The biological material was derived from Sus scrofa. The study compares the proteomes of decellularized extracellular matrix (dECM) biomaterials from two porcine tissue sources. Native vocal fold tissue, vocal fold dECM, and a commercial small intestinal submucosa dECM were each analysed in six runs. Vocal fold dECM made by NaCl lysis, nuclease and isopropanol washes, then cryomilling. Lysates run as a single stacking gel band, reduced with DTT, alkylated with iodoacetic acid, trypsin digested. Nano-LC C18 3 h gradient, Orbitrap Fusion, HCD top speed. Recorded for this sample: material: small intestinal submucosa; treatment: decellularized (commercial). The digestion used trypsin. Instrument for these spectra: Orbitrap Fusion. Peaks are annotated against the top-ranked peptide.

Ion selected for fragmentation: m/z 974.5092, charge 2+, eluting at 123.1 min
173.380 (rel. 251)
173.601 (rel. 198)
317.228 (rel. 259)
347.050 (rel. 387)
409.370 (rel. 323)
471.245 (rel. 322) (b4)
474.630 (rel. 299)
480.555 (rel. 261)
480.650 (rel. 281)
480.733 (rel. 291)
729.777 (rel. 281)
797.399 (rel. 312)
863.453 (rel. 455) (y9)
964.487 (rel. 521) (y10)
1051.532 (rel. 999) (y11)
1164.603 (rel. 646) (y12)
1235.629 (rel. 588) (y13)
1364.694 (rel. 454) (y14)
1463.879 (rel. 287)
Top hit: DLLELEALSTAVESTGTAK 90%
Formula: C83H142N20O33 | Calculated mass: 1947.0048 Da | Precursor mass error: -0.5 ppm | Bond coverage: 7 of 18 | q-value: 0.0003 | Order not shown by the fragments: D1-E4, A11-K19